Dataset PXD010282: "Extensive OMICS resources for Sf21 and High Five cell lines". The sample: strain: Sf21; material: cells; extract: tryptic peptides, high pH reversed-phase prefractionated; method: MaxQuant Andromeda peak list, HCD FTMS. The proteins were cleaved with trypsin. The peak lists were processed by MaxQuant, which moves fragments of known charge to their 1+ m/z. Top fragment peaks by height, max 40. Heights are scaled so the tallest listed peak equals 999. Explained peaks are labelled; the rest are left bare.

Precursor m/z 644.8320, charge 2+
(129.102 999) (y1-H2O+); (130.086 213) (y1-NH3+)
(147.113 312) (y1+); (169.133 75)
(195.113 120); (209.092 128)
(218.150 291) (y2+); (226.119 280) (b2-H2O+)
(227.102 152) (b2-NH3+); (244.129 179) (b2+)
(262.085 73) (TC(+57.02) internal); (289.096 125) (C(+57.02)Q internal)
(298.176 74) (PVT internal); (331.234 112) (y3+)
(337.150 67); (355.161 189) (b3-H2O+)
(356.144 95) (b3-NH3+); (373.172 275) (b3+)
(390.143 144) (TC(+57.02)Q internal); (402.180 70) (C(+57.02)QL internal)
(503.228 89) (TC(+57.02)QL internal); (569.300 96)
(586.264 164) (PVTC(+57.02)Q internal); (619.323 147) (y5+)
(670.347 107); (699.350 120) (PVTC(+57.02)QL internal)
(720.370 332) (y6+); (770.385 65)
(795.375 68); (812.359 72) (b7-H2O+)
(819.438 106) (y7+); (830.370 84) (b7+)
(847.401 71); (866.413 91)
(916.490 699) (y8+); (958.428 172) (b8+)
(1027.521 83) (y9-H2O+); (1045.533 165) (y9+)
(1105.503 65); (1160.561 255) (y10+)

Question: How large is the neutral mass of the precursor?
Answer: Subtract 1.00728 from the m/z and multiply the result by 2: 1287.649 Da.

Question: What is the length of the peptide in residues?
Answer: The peptide is 11 residues long.

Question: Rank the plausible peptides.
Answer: KDEPVTC(+57.02)QLAK (prob. 0.99)

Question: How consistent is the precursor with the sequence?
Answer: Using the theoretical m/z of 644.8319, one obtains an error of +0.1 ppm.

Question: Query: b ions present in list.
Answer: b2, b3, b7 and b8.

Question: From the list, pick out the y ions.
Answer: y1, y2, y3, y5, y6, y7, y8, y9 and y10.

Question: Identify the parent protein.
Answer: SFRICE_005606 (SFRICE_005606, A0A2H1VVV8, Spodoptera frugiperda), residues 682 to 692 (not unique: other genes encoding it, 2).